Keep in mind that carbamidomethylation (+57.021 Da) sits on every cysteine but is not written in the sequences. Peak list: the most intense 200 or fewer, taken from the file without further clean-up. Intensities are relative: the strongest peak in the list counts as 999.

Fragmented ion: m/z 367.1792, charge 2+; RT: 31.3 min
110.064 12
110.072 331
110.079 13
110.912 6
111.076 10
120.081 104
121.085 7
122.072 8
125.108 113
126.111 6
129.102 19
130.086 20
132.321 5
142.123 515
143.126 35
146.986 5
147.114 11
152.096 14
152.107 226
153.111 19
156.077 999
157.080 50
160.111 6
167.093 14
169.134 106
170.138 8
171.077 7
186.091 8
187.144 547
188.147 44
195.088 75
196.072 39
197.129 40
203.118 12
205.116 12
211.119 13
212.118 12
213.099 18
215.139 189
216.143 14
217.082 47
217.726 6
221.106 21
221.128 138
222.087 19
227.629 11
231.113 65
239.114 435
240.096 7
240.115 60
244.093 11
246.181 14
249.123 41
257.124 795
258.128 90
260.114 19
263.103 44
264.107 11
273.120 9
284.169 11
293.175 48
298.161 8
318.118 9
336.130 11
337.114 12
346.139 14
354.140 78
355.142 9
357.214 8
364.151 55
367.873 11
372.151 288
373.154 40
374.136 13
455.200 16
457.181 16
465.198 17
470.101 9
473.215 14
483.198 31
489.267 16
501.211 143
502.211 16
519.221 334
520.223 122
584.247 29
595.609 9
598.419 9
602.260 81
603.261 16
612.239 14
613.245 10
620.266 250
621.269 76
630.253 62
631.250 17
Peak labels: 156.077: y1 +H, 257.124: y2 +T, 372.151: y3 +D, 519.221: y4 +F, 260.114: y4^2, 620.266: y5 +T, 215.139: b2 +LT, 239.114: y2-18, 354.140: y3-18, 501.211: y4-18, 602.260: y5-18, 197.129: b2-18, 187.144: a2, 217.082: int DT, 221.128: int TF-28, 231.113: int TF-18, 249.123: int TF, 263.103: int FD, 346.139: int TFD-18, 364.151: int TFD, 465.198: int TFDT, 110.072: immonium H, 120.081: immonium F, 111.076: immonium H isotope, 121.085: immonium F isotope, 157.080: y1 isotope, 188.147: a2 isotope, 216.143: b2 isotope, 240.115: y2-18 isotope, 258.128: y2 isotope, 264.107: int FD isotope, 355.142: y3-18 isotope, 373.154: y3 isotope, 502.211: y4-18 isotope, 520.223: y4 isotope, 603.261: y5-18 isotope, 621.269: y5 isotope
Best hit: LTFDTH
Probability: 0.98
Monoisotopic mass: 732.3443 Da | Share of listed intensity explained: 75% | Cleavages seen: 5 of 5 | From protein: Coiled-coil domain-containing protein 90B, mitochondrial (CCDC90B, Q9GZT6) | Residues: 59-64 | Taxon: Homo sapiens | Residues whose order the peaks leave open: none

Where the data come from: Sample origin: Homo sapiens. The technique used to fragment the peptides was HCD.